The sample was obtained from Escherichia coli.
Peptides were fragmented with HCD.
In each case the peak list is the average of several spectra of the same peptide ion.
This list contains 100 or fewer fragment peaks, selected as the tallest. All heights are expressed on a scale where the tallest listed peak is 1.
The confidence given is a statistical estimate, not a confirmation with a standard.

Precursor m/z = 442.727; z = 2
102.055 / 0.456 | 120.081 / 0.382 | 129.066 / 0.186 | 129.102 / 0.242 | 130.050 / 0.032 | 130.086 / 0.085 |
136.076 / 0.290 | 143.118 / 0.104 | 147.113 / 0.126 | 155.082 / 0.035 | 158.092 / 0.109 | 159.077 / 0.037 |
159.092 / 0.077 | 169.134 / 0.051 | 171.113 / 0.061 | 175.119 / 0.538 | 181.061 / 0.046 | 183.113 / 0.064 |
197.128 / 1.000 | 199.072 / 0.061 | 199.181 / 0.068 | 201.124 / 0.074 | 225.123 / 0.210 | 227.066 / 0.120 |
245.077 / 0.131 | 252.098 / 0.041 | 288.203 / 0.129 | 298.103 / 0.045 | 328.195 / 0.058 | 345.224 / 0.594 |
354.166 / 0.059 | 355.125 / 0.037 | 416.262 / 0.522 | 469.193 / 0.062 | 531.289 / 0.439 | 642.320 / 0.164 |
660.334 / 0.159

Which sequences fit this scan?
Q[Gln->pyro-Glu]IEDAGLR
Match probability: 0.99

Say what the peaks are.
{"y1+": 175.12, "y2+": 288.20, "y3+": 345.22, "y4+": 416.26, "y5+": 531.29, "y6+": 660.33, "b2+": 225.12, "b3+": 354.17, "b4+": 469.19, "y1-NH3+": 158.09, "y3-NH3+": 328.20, "y6-H2O+": 642.32, "a2+": 197.13, "internal AG": 129.07, "internal GL-CO": 143.12, "internal GL": 171.11, "internal ED-H2O": 227.07, "internal ED": 245.08, "imm. E": 102.06}

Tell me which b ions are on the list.
b2, b3 and b4.

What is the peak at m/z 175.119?
That's y1+ at m/z 175.119, in other words the last residue (R), charge 1+.

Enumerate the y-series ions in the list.
y1, y2, y3, y4, y5 and y6.